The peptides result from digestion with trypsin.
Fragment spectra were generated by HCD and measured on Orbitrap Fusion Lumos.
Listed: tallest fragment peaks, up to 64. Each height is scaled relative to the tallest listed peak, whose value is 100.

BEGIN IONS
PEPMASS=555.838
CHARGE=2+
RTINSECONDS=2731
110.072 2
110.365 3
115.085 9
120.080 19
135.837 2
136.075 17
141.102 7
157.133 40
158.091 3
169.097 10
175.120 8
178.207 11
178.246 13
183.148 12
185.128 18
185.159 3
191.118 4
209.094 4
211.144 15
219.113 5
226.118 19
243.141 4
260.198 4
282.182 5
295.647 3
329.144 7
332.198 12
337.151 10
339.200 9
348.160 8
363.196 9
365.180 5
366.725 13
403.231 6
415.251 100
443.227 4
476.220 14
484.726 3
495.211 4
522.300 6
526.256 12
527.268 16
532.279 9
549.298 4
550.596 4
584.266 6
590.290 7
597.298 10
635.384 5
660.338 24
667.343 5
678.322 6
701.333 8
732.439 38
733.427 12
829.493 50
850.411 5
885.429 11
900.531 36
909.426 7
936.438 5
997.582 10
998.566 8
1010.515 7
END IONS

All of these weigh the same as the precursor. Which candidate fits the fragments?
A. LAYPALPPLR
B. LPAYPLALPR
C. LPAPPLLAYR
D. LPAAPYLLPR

Candidate C.

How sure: secure, 99%
Fragment annotation: y1 = 175.120; y4 = 522.300; y5 = 635.384; y6 = 732.439; y6²⁺ = 366.725; y7 = 829.493; y7²⁺ = 415.251; y8 = 900.531; y9 = 997.582; b2 = 211.144; b3 = 282.182; y1-NH3 = 158.091; a2 = 183.148; internal PA-CO = 141.102; internal LA-CO = 157.133; internal PA = 169.097; internal LA = 185.128; imm. Y = 136.075